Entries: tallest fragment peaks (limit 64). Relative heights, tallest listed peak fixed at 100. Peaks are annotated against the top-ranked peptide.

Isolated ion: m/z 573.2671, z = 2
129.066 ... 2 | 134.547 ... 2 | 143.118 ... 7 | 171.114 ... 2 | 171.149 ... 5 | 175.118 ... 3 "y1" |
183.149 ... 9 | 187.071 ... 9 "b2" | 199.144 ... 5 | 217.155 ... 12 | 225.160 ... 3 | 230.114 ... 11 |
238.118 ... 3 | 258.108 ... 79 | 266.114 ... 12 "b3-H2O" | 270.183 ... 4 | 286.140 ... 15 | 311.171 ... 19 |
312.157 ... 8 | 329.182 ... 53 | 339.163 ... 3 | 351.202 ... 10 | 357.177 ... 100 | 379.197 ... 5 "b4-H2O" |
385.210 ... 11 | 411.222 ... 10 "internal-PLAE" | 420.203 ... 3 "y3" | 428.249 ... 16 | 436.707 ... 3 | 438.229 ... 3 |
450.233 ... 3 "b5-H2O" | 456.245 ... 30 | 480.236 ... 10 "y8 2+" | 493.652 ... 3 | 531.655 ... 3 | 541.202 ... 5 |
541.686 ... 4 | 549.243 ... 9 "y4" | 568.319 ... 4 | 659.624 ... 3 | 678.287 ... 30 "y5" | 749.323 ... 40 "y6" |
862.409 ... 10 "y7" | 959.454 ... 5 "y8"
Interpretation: EGPLAEENMR
Confidence in the match: 99%
Alternative assignments: -
Theoretical neutral mass: 1144.5183 Da
Mass error: +1.2 ppm
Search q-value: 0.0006
Precursor neutral mass: 1144.520 Da
Order not fixed by the main ion series: E1-G2, N8-M9

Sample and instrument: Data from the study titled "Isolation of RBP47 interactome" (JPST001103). The sample originates from Arabidopsis thaliana. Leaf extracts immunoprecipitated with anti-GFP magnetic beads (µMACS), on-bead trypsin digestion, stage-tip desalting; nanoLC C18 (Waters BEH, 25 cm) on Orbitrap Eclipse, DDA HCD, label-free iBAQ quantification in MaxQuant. Recorded for this sample: material: leaf; extract: anti-GFP immunoprecipitate, on-bead tryptic digest. Cleaved with trypsin.